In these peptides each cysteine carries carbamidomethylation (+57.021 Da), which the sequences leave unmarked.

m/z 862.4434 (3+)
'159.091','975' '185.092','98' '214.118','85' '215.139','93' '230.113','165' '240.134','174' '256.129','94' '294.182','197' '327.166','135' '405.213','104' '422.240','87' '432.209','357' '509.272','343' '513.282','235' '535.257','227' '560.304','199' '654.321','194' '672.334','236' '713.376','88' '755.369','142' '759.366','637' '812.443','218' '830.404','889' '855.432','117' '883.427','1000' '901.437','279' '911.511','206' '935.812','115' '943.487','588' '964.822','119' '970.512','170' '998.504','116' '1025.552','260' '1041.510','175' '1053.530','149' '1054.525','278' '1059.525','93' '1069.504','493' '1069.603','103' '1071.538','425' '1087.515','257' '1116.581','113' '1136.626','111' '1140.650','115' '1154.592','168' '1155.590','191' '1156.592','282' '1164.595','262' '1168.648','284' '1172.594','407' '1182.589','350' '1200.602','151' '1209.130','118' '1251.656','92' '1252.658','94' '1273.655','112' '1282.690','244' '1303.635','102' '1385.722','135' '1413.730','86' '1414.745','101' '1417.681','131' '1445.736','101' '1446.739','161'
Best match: GSLPTVGRAMVVNMTQLASYSQFK (0.99)
Modified residues: none
Calculated mass: 2584.3142 Da
Precursor mass error: -2.2 ppm
Source protein: Mitochondrial 2-oxoglutarate/malate carrier protein (Dmel\CG1907, Q9VAJ9)
Residues: 179-202
Protein's organism: Drosophila melanogaster
Neutral mass: 2584.308 Da
Fragment annotation:
- 294.182: y2
- 422.240: y3
- 509.272: y4
- 672.334: y5
- 759.366: y6
- 830.404: y7
- 943.487: y8
- 1071.538: y9
- 1172.594: y10
- 1303.635: y11
- 1417.681: y12
- 1164.595: y21 2+
- 970.512: b10
- 1168.648: b12
- 1282.690: b13
- 1413.730: b14
- 405.213: y3-NH3
- 654.321: y5-H2O
- 1053.530: y9-H2O
- 1054.525: y9-NH3
- 1154.592: y10-H2O
- 240.134: b3-H2O
- 1140.650: a12
- 214.118: int. VN
- 230.113: int. TQ
- 1155.590: y10-H2O 13C
- 1414.745: b14 13C

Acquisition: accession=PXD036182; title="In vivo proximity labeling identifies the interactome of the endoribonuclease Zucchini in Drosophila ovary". Origin (species): Drosophila melanogaster. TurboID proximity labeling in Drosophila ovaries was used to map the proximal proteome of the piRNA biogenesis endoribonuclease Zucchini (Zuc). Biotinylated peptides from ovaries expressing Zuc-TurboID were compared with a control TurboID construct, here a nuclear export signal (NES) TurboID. Recorded for this sample: material: ovary; genotype: transgenic Zucchini-TurboID; treatment: bait: Zucchini-TurboID; extract: streptavidin-enriched biotinylated peptides. Proteins were proteolysed with trypsin. For these measurements the instrument was Orbitrap Eclipse and fragmentation was done by HCD.